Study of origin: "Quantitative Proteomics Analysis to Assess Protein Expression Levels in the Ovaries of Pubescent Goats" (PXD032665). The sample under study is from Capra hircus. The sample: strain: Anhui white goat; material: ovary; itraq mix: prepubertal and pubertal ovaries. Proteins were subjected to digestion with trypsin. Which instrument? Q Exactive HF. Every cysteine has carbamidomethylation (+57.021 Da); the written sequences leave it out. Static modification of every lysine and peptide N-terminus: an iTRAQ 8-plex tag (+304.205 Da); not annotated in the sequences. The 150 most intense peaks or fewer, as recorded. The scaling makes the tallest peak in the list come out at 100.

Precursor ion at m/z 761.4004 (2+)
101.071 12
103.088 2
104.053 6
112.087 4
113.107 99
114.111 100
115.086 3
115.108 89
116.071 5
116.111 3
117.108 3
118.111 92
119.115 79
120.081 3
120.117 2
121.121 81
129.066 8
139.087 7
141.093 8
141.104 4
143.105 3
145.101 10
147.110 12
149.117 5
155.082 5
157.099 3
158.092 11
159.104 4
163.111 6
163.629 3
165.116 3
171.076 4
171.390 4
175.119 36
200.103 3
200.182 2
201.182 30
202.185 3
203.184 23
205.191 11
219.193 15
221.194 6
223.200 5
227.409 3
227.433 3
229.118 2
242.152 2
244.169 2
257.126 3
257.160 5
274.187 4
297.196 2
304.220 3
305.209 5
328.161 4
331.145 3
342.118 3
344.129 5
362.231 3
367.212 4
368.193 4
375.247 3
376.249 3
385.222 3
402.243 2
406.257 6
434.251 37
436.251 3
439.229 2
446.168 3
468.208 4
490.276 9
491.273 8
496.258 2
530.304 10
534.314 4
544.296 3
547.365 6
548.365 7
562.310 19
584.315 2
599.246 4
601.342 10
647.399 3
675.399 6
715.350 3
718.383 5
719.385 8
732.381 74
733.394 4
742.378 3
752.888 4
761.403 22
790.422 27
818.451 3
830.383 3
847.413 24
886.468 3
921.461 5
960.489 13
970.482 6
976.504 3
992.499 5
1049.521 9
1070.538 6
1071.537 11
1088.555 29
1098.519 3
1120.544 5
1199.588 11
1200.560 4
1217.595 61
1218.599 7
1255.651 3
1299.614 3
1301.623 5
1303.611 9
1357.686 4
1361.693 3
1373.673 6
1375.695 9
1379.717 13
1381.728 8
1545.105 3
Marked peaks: y1 = 175.119 | y2 = 274.187 | y3 = 402.243 | y5 = 530.304 | y6 = 601.342 | y7 = 732.381 | y8 = 847.413 | y9 = 960.489 | y10 = 1088.555 | b1 = 434.251 | b2 = 562.310 | b3 = 675.399 | b4 = 790.422 | b5 = 921.461 | b6 = 992.499 | b7 = 1049.521 | b8 = 1120.544 | y1-NH3 = 158.092 | y2-NH3 = 257.160 | y3-NH3 = 385.222 | y6-NH3 = 584.315 | y7-NH3 = 715.350 | y8-NH3 = 830.383 | y10-H2O = 1070.538 | y10-NH3 = 1071.537 | b2-H2O = 544.296 | a1 = 406.257 | a2 = 534.314 | a3 = 647.399 | p-NH3²⁺ = 752.888 | p²⁺ = 761.403 | internal-AG = 129.066 | internal-AQ = 200.103 | internal-LD = 229.118 | internal-QL = 242.152 | internal-GAQ = 257.126 | internal-AGAQ = 328.161 | internal-MAGA = 331.145 | Imm-Q = 101.071 | Imm-M = 104.053 | Imm-R-NH3 = 112.087 | tag ion = 305.209 | reporter = 113.107 | reporter = 114.111 | reporter = 115.108 | reporter = 116.111 | reporter = 117.108 | reporter = 118.111 | reporter = 119.115 | reporter = 120.117 | reporter = 121.121
What it could be:
#1 EQLDMAGAQVR: secure
Modified residues: only the fixed ones; Elemental formula: C56[13C]7H108N19[15N]O21S; Precursor error: -4.0 ppm; Share of listed intensity explained: 68%; Backbone bonds with an ion: 10 of 10; From protein: Dynactin subunit 1 (DCTN1, A0A8C2REF9); Organism: Capra hircus; Order not fixed by the main ion series: none